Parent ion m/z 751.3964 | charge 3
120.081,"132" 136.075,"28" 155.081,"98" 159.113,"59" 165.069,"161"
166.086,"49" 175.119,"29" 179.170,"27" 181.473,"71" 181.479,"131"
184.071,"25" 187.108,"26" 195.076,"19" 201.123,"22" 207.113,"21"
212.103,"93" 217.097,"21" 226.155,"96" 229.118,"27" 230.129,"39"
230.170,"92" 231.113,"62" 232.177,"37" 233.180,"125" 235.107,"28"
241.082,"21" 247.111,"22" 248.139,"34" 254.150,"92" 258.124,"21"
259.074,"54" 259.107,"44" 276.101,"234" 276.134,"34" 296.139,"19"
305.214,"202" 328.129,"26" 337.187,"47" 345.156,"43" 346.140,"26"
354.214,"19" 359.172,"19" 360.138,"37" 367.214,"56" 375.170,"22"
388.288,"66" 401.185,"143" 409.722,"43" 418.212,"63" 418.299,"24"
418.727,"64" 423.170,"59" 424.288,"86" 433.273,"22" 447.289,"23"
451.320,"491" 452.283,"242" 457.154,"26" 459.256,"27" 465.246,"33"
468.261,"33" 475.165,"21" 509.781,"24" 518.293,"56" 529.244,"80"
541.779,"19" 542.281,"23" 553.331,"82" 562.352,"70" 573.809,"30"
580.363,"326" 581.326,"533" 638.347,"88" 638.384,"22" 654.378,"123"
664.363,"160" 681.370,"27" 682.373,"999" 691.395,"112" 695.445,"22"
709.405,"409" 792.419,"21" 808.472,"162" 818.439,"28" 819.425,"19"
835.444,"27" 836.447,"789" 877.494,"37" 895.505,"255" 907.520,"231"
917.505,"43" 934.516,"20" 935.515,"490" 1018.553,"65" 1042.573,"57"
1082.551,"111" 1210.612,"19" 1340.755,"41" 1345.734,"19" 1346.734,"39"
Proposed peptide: (tmtpro)-FETPGVM(ox)QFSVEEK(tmtpro), probability 0.99
PTMs: a TMTpro tag on the N-terminus, oxidation on M7 and a TMTpro tag on K14
Formula: C89[13C]14H160N18[15N]4O31S
Theoretical neutral mass: 2251.1692 Da
Explained intensity: 75%
Bonds covered: 12 of 13
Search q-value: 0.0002
Species: Mus musculus
Observed mass: 2251.167 Da
Assignments: y1 +K(tmtpro) = 451.320, y2 +E = 580.363, y3 +E = 709.405, y4 +V = 808.472, y5 +S = 895.505, y6 +F = 1042.573, b1 +(tmtpro)-F = 452.283, b2 +E = 581.326, b3 +T = 682.373, b5 +PG = 836.447, b6 +V = 935.515, b7 +M(ox) = 1082.551, b8 +Q = 1210.612, y2-H2O = 562.352, y3-H2O = 691.395, y5-H2O = 877.494, b3-H2O = 664.363, b5-H2O = 818.439, b6-H2O = 917.505, b7-CH4SO = 1018.553, a1 = 424.288, a2 = 553.331, a3 = 654.378, a6 = 907.520, internal-PG = 155.081, internal-SV-CO = 159.113, internal-SV = 187.108, internal-VE-CO = 201.123, internal-FS-CO = 207.113, internal-FS-H2O = 217.097, internal-VE = 229.118, internal-FS = 235.107, internal-VM(ox) = 247.111, internal-QF-CO = 248.139, internal-PGV = 254.150, internal-M(ox)Q = 276.101, internal-QF = 276.134, internal-VM(ox)Q = 375.170, internal-PGVM(ox) = 401.185, internal-M(ox)QF = 423.170, internal-PGVM(ox)Q = 529.244, immonium F = 120.081, tag ion = 305.214

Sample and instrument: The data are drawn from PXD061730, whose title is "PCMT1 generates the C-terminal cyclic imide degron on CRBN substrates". The study's record names Homo sapiens and Mus musculus. Sample conditions: run type: fraction series; material: hippocampus; tmt channels: wild type and Crbn knockout mice (4 each); fraction: 10. Proteins were proteolysed with trypsin. Acquisition: HCD on Orbitrap Eclipse.